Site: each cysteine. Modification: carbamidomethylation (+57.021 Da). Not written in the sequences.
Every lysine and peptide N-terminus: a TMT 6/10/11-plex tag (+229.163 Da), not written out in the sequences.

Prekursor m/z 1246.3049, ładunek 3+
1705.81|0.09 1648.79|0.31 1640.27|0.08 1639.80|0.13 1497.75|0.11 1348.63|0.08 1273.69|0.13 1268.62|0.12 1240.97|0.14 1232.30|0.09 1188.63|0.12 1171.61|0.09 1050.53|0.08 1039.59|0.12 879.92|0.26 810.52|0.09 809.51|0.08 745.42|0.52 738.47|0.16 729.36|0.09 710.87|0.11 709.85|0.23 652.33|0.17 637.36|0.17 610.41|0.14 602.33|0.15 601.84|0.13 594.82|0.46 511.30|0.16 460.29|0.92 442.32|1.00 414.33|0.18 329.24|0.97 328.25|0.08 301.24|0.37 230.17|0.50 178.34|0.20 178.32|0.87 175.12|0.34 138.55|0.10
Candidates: {"VLPAQATEYAFAFIQVPQDDDARTDAVDSVVR": 0.90}
Mods: only the fixed ones
Calculated monoisotopic mass: 3735.8947 Da
Error: -0.5 ppm
Intensity explained: 68%
Bond coverage: 14 of 31
Neutral mass: 3735.893 Da
Matched peaks: y1 +R at 175.12 | y4 +SVV at 460.29 | y7 +AVD at 745.42 | y11 at 1188.63 | y11^2 at 594.82 | y12^2 +D at 652.33 | y13^2 +D at 709.85 | y16^2 +PQD at 879.92 | b1 +V at 329.24 | b2 +L at 442.32 | b4 +PA at 610.41 | b5 +Q at 738.47 | b6 +A at 809.51 | b8 +TE at 1039.59 | b10 +YA at 1273.69 | y11-NH3 at 1171.61 | a1 at 301.24 | a2 at 414.33 | intact tag at 230.17 | b6 isotope at 810.52

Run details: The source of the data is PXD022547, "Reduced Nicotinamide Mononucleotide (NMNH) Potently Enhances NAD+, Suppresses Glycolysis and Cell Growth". The specimen is from Homo sapiens. Sample conditions: material: cultured cells. The enzyme used for digestion was trypsin. Fragmentation was carried out by HCD, with Orbitrap Fusion Lumos as the instrument.